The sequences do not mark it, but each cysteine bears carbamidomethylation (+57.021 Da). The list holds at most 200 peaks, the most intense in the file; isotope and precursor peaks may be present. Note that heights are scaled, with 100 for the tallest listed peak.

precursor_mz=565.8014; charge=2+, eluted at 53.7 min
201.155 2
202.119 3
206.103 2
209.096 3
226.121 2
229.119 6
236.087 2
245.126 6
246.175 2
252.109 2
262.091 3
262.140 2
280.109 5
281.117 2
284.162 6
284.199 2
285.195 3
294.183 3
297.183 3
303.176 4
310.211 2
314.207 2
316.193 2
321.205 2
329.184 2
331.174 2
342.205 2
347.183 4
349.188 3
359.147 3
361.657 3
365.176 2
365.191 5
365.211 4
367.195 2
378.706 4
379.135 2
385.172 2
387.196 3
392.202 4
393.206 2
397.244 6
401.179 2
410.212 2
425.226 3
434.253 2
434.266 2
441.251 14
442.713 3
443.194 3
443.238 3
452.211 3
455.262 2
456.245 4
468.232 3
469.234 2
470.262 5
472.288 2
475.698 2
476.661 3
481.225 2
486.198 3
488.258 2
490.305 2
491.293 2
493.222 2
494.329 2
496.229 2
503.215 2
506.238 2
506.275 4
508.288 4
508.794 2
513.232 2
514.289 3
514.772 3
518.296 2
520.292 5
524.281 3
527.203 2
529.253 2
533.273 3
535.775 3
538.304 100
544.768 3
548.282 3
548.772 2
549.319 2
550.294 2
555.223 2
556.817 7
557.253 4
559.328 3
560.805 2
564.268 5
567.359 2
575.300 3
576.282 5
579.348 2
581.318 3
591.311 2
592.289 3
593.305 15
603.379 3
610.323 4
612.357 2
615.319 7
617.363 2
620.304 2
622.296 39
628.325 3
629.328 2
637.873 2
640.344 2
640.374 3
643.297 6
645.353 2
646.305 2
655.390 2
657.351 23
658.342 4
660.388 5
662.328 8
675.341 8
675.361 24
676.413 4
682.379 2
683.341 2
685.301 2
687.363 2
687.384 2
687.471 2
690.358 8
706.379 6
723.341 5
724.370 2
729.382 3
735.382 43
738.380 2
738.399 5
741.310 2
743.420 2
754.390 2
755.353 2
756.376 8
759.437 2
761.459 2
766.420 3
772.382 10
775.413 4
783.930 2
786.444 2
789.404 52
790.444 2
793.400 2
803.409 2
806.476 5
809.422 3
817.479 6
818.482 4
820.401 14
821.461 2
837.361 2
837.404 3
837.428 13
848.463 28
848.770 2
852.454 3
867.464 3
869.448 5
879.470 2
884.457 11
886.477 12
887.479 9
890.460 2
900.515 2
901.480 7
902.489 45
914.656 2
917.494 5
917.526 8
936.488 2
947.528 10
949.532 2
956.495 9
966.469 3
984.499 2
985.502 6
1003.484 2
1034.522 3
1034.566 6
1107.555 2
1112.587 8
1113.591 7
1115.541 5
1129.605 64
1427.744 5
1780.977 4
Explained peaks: 229.119 -> b2 | 294.183 -> y2 | 314.207 -> a3 | 342.205 -> b3 | 365.191 -> int(LNH) | 410.212 -> b7-H2O^2+ | 441.251 -> y3 | 443.238 -> y7-NH3^2+ | 456.245 -> b4 | 496.229 -> int(NHPF) | 508.288 -> y8^2+ | 508.794 -> y8^2+ isotope | 520.292 -> y4-H2O | 529.253 -> int(HPFF) | 538.304 -> y4 | 576.282 -> b5-NH3 | 593.305 -> b5 | 658.342 -> y5-NH3 | 675.361 -> y5 | 690.358 -> b6 | 772.382 -> y6-NH3 | 789.404 -> y6 | 820.401 -> b7-NH3 | 837.428 -> b7 | 902.489 -> y7 | 956.495 -> a8 | 984.499 -> b8
Proposed peptide: DLLNHPFFK - near certain
Formula: C55H79N13O13 | Calculated mass: 1129.5920 Da | Precursor mass error: -3.3 ppm | Bonds covered: 8 of 8 | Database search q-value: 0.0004 | Observed mass: 1129.588 Da

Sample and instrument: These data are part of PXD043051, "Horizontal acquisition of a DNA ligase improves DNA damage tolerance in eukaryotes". This sample is of Adineta vaga origin. Experimental condition: material: whole animal soluble protein extract. Peptides were generated by digestion with trypsin. Measurements were performed with timsTOF Pro as the instrument.